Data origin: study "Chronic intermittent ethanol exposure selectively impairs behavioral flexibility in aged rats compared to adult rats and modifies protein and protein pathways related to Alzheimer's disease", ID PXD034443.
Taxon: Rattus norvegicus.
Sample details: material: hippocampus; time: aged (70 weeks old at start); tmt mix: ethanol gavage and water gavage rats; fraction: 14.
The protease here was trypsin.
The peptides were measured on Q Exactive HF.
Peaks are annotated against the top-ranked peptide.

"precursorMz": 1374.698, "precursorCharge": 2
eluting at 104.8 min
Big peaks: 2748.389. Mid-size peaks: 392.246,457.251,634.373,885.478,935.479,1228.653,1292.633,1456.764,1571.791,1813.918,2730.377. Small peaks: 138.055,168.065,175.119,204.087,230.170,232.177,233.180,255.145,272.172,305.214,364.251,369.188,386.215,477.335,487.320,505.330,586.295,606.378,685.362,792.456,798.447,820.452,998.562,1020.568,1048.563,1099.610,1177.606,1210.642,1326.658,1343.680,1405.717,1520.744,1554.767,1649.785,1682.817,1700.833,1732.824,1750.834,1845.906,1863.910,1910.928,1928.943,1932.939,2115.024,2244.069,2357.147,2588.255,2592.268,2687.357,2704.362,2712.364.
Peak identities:
mz,ion
175.119,y1+
272.172,y2+
386.215,y3+
457.251,y4+
586.295,y5+
685.362,y6+
798.447,y7+
885.478,y8+
998.562,y9+
1099.610,y10+
1228.653,y11+
1343.680,y12+
1456.764,y13+
1571.791,y14+
1700.833,y15+
1813.918,y16+
1928.943,y17+
2115.024,y18+
2244.069,y19+
2357.147,y20+
392.246,b1+
505.330,b2+
634.373,b3+
820.452,b4+
935.479,b5+
1048.563,b6+
1177.606,b7+
1292.633,b8+
1405.717,b9+
1520.744,b10+
1649.785,b11+
1750.834,b12+
1863.910,b13+
255.145,y2-NH3+
369.188,y3-NH3+
1210.642,y11-H2O+
1326.658,y12-NH3+
1554.767,y14-NH3+
1682.817,y15-H2O+
1910.928,y17-H2O+
487.320,b2-H2O+
1732.824,b12-H2O+
1845.906,b13-H2O+
1932.939,b14-H2O+
364.251,a1+
477.335,a2+
606.378,a3+
792.456,a4+
1020.568,a6+
2748.389,precursor+
305.214,cleaved tag
Peptide: (tmtpro)-SIEWDLEDLDETISIVEANPR
Probability correct: 99%
Not ruled out: none
Chemical formula: C114[13C]7H191N27[15N]2O43; Share of listed intensity explained: 91%; Cleavages seen: 20 of 20; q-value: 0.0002; From protein: Syntaxin-6 (Stx6, Q63635); Protein positions: 56-76; Species: Rattus norvegicus; Order taken from the database: none